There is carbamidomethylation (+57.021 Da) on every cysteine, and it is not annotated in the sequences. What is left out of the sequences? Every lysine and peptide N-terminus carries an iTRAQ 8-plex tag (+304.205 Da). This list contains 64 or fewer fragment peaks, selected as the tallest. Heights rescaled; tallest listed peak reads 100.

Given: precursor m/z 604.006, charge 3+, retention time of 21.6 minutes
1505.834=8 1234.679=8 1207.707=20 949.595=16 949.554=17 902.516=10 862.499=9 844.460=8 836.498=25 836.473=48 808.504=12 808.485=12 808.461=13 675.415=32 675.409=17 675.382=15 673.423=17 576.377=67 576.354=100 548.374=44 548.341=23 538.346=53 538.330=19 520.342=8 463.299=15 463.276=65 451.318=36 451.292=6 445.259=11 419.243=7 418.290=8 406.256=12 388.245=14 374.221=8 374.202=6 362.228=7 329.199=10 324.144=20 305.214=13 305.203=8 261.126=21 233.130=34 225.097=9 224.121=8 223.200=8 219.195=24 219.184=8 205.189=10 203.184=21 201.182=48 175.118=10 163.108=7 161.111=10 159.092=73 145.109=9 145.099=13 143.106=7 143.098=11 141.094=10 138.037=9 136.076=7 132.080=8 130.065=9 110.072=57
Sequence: TGLPYIWHSK (prob. 0.99)
Formula: C72[13C]14H132N20[15N]2O20
Share of listed intensity explained: 53%
Cleavages seen: 9 of 9
Species: Arachis hypogaea
Measured neutral mass: 1808.996 Da
Peak assignments: [(451.318, "y1 +K"), (538.346, "y2 +S"), (675.409, "y3 +H"), (1234.679, "y7"), (406.256, "b1 +T"), (463.276, "b2 +G"), (576.377, "b3 +L"), (673.423, "b4 +P"), (836.473, "b5 +Y"), (949.554, "b6 +I"), (520.342, "y2-H2O"), (329.199, "y3-H2O²⁺"), (844.460, "y4-NH3"), (445.259, "b2-H2O"), (548.374, "a3"), (808.485, "a5"), (225.097, "internal-HS"), (233.130, "internal-PY-CO"), (261.126, "internal-PY"), (324.144, "internal-WH"), (374.202, "internal-LPY"), (110.072, "imm(H)"), (136.076, "imm(Y)"), (159.092, "imm(W)"), (305.214, "intact tag")]

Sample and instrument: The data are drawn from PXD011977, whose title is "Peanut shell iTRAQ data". Source organism: Arachis hypogaea. Sample conditions: run type: fraction series; material: shell; extract: high-pH reversed-phase peptide fraction; itraq channels: mixed treatment conditions. The proteins were cleaved with trypsin. Acquisition was done on TripleTOF 5600.